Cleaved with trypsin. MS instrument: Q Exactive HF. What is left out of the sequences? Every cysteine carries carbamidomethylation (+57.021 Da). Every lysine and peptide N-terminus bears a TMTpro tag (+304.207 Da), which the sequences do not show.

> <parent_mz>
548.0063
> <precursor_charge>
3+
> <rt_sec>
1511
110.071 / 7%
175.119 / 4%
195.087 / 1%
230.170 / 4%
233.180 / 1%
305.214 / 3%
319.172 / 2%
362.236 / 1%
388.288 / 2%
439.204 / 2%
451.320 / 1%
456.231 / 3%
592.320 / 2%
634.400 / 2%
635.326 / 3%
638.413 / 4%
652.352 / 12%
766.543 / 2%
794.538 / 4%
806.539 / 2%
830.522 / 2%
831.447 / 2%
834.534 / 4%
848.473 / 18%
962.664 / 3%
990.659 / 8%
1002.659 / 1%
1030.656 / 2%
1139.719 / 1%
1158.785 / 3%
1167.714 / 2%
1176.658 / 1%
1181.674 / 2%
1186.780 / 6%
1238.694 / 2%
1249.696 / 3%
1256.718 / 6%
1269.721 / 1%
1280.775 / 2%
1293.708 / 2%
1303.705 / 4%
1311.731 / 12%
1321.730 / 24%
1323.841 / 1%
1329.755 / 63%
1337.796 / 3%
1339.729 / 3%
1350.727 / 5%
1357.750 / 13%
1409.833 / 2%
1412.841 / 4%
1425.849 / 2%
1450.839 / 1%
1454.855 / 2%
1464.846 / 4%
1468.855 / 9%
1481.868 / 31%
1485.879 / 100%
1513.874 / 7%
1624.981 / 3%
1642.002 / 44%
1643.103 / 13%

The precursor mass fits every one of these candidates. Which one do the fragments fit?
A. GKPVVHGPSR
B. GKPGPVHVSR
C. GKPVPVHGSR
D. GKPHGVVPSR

Best fit: C
Totals of matched b and y ions: 7 for A, 5 for B, 11 for C and 5 for D.

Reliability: 99%
Peak assignments:
ion	m/z
precursor	1642.002
y8	848.473
y6	652.352
b4	990.659
immonium H	110.071
b6	1186.780
y1	175.119
b2	794.538
y4	456.231
y6-NH3	635.326
a4	962.664
whole tag	305.214
a6	1158.785
y4-NH3	439.204
a2	766.543
y3	319.172
y8-NH3	831.447
y9	1280.775
b1	362.236
b7	1323.841